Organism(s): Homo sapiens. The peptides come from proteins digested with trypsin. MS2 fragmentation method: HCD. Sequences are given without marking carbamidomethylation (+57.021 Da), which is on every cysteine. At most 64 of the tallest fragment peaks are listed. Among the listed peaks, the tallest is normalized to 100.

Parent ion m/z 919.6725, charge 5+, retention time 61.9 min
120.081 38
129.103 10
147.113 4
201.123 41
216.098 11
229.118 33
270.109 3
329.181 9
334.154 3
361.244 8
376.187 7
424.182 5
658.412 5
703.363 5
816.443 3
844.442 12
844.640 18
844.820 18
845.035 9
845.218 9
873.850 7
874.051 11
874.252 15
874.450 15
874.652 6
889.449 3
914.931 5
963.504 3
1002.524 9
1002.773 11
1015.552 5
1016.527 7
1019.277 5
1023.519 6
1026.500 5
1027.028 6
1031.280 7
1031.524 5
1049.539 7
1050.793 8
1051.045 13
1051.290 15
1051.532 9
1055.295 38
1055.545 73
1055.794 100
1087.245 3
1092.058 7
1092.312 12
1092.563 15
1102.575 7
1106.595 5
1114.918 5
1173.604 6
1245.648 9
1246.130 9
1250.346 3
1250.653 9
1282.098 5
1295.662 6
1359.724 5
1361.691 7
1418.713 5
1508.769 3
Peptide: DLFPDGSISSSTKLVLVNMVYFKGQWDREFKKENTKEEK via the M+1 peak
Chance of being right: 35%
Other possibilities: DLFPDGSISSSTKLVLVNMVYFKGQWDREFKKEN[Deamidated]TKEEK (prob. 15%); DLFPDGSISSSTKLVLVNMVYFKGQ[Deamidated]WDREFKKENTKEEK (prob. 10%); none of these (prob. 40%)
Fragment matches under the best match:
- 147.11: y1
- 844.44: y36^5
- 873.85: y37^5
- 229.12: b2
- 376.19: b3
- 129.10: y1-H2O
- 201.12: a2
- 120.08: immonium F
- 844.64: y36^5 isotope
- 874.05: y37^5 isotope
- 874.25: y37^5 2nd isotope
- 874.45: y37^5 3rd isotope